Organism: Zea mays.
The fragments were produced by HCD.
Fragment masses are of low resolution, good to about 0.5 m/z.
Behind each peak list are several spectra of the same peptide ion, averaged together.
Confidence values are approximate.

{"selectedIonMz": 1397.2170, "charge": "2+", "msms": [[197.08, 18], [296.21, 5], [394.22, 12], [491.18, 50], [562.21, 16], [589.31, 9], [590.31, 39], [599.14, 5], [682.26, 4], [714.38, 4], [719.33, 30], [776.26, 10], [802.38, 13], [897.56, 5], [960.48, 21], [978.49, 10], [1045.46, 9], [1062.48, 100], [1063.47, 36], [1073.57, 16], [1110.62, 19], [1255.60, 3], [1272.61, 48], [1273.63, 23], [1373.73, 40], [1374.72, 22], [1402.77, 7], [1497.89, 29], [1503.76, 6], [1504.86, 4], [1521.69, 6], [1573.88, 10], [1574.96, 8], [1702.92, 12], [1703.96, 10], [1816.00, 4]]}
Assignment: PVFM(+15.99)VEGTTIETVTPIPYDVVNDLK (firm)
Monoisotopic mass: 2792.4194 Da
Bonds covered: 12 of 24
Order not fixed by the main ion series: P1-V2, F3-M4, T12-V13, P15-I16, P17-Y18, D19-K25
Fragment assignments: y7 (802.38), y9 (1062.48), y11 (1272.61), y12 (1373.73), y14 (1573.88), y15 (1702.92), y16 (1816.00), b2 (197.08), b4 (491.18), b5 (590.31), b6 (719.33), b7 (776.26), b9 (978.49), b14 (1521.69), y9-17 (1045.46), y11-17 (1255.60), b9-18 (960.48), b10-18 (1073.57), b13-18 (1402.77), b14-18 (1503.76), a5 (562.21), y9 13C (1063.47), y11 13C (1273.63), y12 13C (1374.72), b14-18 13C (1504.86), y14 13C (1574.96), y15 13C (1703.96)